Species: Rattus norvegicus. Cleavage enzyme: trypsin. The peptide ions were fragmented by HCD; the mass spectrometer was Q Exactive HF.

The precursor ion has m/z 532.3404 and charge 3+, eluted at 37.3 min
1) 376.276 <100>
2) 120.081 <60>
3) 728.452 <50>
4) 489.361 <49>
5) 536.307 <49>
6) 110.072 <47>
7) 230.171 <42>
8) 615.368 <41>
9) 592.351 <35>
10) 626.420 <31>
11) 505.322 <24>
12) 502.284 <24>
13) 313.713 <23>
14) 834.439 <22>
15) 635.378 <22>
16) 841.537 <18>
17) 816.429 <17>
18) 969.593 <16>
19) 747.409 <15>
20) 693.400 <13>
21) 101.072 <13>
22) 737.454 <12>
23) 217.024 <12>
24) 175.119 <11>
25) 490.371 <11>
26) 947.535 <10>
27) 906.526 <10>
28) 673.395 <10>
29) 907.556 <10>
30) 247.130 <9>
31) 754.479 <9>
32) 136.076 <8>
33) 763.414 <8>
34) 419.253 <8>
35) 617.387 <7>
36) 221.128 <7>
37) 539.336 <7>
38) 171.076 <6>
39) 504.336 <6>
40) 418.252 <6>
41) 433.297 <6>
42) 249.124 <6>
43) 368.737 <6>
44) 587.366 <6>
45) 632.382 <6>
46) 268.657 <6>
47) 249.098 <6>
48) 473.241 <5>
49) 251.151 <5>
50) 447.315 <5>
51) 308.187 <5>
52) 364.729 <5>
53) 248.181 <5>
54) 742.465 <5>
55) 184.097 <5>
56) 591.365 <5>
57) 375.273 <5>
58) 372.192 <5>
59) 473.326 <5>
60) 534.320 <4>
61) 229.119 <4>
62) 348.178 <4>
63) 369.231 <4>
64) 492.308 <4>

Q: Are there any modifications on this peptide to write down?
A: Yes. Modification list: a TMT 6/10/11-plex tag on the N-terminus and a TMT 6/10/11-plex tag on K10.

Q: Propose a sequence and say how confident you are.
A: (+229.16)-GNTLLLQHLK(+229.16) (99%)

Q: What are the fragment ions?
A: 376.276 [y1] | 728.452 [b5] | 489.361 [y2] | 110.072 [imm(H)] | 230.171 [whole tag] | 615.368 [b4] | 626.420 [y3] | 502.284 [b3] | 313.713 [y3++] | 841.537 [b6] | 969.593 [b7] | 101.072 [imm(Q)] | 737.454 [y4-NH3] | 754.479 [y4] | 251.151 [internal HL] | 369.231 [y4-NH3++]

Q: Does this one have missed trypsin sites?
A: No site was missed.

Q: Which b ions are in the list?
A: b3, b4, b5, b6 and b7.